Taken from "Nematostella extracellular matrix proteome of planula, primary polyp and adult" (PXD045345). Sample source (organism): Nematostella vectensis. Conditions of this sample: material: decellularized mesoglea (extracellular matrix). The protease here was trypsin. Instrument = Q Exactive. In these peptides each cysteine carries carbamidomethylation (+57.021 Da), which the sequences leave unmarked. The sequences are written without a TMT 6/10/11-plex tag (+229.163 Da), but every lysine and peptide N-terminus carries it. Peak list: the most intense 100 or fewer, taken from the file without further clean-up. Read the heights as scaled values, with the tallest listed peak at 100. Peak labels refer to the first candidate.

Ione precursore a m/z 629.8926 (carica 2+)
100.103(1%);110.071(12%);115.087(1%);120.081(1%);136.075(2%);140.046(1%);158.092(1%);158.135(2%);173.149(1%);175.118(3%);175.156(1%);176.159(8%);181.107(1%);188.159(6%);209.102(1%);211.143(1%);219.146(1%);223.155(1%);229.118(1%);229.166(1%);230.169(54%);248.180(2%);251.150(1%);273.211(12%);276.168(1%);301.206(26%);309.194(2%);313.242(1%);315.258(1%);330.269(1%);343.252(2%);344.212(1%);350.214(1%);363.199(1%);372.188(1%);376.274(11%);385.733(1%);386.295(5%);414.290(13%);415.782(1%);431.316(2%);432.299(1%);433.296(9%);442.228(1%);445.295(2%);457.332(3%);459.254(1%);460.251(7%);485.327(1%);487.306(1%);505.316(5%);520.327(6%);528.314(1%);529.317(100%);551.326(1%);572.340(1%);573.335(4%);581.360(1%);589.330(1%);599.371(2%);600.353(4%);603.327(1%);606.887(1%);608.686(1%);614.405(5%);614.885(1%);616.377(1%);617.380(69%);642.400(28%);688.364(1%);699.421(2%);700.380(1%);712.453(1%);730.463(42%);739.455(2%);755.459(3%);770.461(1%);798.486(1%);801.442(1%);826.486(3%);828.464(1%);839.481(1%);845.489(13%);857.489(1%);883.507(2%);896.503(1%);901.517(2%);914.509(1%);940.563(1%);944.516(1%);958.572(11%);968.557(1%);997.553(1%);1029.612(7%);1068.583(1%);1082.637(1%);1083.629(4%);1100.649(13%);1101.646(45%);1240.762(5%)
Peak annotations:
* 376.274 = y1 +K
* 433.296 = y2 +G
* 520.327 = y3 +S
* 617.380 = y4 +P
* 309.194 = y4^2+
* 730.463 = y5 +L
* 845.489 = y6 +D
* 958.572 = y7 +L
* 301.206 = b1 +A
* 414.290 = b2 +L
* 529.317 = b3 +D
* 642.400 = b4 +L
* 739.455 = b5 +P
* 826.486 = b6 +S
* 883.507 = b7 +G
* 599.371 = y4-H2O
* 600.353 = y4-NH3
* 712.453 = y5-H2O
* 828.464 = y6-NH3
* 940.563 = y7-H2O
* 273.211 = a1
* 386.295 = a2
* 614.405 = a4
* 798.486 = a6
* 211.143 = int(LP)
* 229.118 = int(LD)
* 230.169 = tag ion
Candidate sequences:
1. ALDLPSGK, probability 0.99
Molecular formula: C51[13C]8H101N11[15N]2O16; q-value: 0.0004; From protein: Thioredoxin domain-containing protein (NEMVEDRAFT_v1g234225, A7RMT9); Organism: Nematostella vectensis; Order not shown by the fragments: none